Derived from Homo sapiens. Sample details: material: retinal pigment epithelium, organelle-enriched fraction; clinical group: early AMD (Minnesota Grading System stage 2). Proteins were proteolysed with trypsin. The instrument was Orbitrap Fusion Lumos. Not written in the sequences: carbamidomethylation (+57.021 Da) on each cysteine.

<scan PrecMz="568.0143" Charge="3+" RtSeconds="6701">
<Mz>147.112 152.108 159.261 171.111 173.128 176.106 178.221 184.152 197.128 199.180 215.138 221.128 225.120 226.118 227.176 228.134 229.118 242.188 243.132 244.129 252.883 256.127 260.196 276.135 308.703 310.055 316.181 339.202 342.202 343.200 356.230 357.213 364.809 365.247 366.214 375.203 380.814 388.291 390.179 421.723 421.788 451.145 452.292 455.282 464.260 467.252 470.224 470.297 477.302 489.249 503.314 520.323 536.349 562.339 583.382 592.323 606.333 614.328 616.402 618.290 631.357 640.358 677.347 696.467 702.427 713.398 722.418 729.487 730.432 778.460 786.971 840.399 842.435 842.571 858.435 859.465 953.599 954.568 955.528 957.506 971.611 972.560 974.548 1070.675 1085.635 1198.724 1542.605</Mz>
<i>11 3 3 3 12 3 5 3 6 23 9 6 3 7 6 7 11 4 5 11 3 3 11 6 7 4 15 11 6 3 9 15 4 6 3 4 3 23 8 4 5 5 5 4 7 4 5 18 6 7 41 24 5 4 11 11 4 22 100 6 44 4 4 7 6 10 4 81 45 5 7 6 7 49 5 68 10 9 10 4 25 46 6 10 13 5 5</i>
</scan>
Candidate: KLNFQVELLLDKLK as its M+1 isotope, very likely
Elemental formula: C80H137N19O21; Theoretical neutral mass: 1700.0236 Da; Bonds covered: 12 of 13; Order taken from the database: F4-Q5
Fragment assignments: 616.40 [y5], 729.49 [y6], 859.47 [b7], 842.57 [y7], 972.56 [b8], 730.43 [b6], 631.36 [b5], 503.31 [y4], 971.61 [y8], 199.18 [int LL-CO], 388.29 [y3], 614.33 [b5-NH3], 470.30 [int LLDK], 357.21 [int LDK], 316.18 [b5 2+], 1085.64 [b9], 260.20 [y2], 339.20 [b3-NH3], 244.13 [int DK], 147.11 [y1], 229.12 [int VE], 713.40 [b6-NH3], 955.53 [b8-NH3], 1070.68 [y9], 953.60 [y8-H2O], 356.23 [b3], 215.14 [int EL-CO], 390.18 [int NFQ], 228.13 [int LN], 489.25 [int NFQV], 842.44 [b7-NH3], 786.97 [y13 2+], 308.70 [y5 2+], 227.18 [int LL], 477.30 [y8-H2O 2+], 276.14 [int FQ], 365.25 [y6 2+], 702.43 [a6], 342.20 [int VEL], 243.13 [int EL], 1198.72 [b10], 421.79 [y7 2+], 778.46 [y13-NH3 2+], 242.19 [b2], 421.72 [b7-NH3 2+], 375.20 [int LNF]